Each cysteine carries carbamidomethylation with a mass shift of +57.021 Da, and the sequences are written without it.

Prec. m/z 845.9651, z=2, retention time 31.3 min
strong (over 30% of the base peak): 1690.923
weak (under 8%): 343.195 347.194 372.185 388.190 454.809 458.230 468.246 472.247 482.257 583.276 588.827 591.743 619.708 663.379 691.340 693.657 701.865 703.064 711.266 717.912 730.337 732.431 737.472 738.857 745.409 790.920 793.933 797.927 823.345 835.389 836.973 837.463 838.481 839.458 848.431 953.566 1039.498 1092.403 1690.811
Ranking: {"ANAGPVEVDTVPLRPR": "toss-up, 60%"}
Peak labels:
* 701.865 = b14-NH3++
* 717.912 = y13++
* 737.472 = y6
* 835.389 = b9-H2O
* 836.973 = precursor-H2O++
* 837.463 = precursor-NH3++
* 953.566 = y8
* 1690.923 = precursor

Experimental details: The sample derives from Caulobacter vibrioides NA1000. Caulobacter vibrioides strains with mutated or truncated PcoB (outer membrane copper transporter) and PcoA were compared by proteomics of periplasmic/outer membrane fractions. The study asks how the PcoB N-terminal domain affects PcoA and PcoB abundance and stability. Protease for the digest: trypsin. Instrument = timsTOF Pro.